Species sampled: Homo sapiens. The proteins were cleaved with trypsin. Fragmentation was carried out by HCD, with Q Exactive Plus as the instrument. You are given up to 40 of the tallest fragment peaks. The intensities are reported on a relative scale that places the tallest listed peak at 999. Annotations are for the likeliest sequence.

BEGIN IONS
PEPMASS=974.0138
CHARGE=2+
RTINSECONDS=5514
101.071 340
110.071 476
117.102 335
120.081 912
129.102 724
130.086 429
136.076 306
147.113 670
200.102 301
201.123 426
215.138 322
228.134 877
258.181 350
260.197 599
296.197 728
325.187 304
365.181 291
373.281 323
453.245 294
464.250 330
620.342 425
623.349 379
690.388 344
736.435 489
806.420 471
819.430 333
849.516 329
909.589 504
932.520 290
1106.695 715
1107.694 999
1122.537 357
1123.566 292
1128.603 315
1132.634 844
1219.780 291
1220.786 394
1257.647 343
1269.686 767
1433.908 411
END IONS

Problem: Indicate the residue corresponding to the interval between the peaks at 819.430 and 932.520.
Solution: The distance between the peaks is 113.090, which fits the residue mass of leucine or isoleucine (L/I), 113.084.

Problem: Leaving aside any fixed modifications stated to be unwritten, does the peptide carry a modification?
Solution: No, none to report.

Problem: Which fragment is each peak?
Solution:
  147.11 y1 +K
  260.20 y2 +L
  373.28 y3 +L
  690.39 y6 +MGE
  819.43 y7 +E
  932.52 y8 +L
  1132.63 y10 +SL
  1269.69 y11 +H
  228.13 b2 +VQ
  1128.60 b10
  1257.65 b11 +E
  129.10 y1-H2O
  130.09 y1-NH3
  101.07 immonium Q
  110.07 immonium H
  136.08 immonium Y

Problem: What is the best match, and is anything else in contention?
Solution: VQSSYLHSLLEMGELLK
Posterior probability: 99%